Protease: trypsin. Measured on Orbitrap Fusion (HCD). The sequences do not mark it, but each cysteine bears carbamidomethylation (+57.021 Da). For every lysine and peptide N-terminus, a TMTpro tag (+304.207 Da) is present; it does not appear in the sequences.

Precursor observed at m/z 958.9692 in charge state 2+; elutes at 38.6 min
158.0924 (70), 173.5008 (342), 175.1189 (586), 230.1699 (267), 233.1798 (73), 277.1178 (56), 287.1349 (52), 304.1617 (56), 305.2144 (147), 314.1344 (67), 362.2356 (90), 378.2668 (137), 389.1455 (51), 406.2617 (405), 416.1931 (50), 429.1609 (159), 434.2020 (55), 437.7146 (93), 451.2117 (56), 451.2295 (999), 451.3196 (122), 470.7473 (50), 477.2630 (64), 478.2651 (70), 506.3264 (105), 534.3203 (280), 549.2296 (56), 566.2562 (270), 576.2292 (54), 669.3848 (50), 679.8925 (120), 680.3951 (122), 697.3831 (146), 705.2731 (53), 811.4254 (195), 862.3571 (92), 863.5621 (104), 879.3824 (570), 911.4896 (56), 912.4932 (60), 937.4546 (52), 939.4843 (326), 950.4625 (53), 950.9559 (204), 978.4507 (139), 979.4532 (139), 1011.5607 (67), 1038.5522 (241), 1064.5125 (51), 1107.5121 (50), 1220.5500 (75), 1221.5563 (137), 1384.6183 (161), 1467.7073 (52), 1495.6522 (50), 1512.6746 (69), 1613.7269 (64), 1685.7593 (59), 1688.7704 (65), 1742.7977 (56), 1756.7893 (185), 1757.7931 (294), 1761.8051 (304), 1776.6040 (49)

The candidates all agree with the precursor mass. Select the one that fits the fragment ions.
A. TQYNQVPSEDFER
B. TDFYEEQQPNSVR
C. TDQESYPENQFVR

Selected: A, TQYNQVPSEDFER.

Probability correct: 99%
Explained peaks:
- 175.12: y1
- 304.16: y2
- 451.23: y3
- 566.26: y4
- 879.38: y7
- 978.45: y8
- 1220.55: y10
- 406.26: b1
- 534.32: b2
- 697.38: b3
- 811.43: b4
- 939.48: b5
- 1038.55: b6
- 158.09: y1-NH3
- 287.13: y2-NH3
- 434.20: y3-NH3
- 549.23: y4-NH3
- 862.36: y7-NH3
- 378.27: a1
- 506.33: a2
- 669.38: a3
- 911.49: a5
- 950.46: precursor-NH3++
- 277.12: int(FE)
- 314.13: int(PSE)
- 429.16: int(PSED)
- 576.23: int(PSEDF)
- 705.27: int(PSEDFE)
- 305.21: intact tag
- 912.49: a5 iso1
- 979.45: y8 iso1